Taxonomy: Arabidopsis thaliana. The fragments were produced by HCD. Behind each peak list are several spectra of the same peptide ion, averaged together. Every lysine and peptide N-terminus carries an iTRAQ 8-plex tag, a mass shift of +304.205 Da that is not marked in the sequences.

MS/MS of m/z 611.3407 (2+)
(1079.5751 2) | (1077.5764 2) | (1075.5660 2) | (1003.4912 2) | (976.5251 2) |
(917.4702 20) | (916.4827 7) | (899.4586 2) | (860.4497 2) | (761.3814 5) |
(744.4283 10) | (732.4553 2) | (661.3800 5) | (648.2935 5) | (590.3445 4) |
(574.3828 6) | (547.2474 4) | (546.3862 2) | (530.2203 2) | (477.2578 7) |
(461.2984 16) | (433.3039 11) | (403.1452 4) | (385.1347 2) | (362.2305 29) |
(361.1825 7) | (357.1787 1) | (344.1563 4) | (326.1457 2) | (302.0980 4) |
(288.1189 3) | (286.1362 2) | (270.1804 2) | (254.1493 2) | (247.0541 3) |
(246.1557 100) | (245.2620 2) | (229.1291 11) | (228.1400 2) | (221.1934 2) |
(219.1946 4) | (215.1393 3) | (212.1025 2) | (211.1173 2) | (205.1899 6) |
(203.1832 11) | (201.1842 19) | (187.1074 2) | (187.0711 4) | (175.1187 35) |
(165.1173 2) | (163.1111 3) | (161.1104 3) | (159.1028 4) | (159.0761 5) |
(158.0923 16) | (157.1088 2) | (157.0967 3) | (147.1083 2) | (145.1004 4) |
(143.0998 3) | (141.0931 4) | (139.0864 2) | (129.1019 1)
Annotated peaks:
175.1187,y1
246.1557,y2
361.1825,y3
547.2474,y5
648.2935,y6
761.3814,y7
860.4497,y8
362.2305,b1
461.2984,b2
574.3828,b3
732.4553,b5
976.5251,b7
157.1088,y1-18
158.0923,y1-17
229.1291,y2-17
344.1563,y3-17
530.2203,y5-17
433.3039,a2
546.3862,a3
159.0761,TG internal
187.0711,GE internal
215.1393,LT internal
288.1189,TGE internal
302.0980,GED internal
403.1452,TGED internal
Candidate peptides:
1. GVLTGEDAR - 99%
Mods: only the fixed ones; Calculated monoisotopic mass: 1220.6668 Da; Bonds covered: 8 of 8; Residues the ladder does not order: none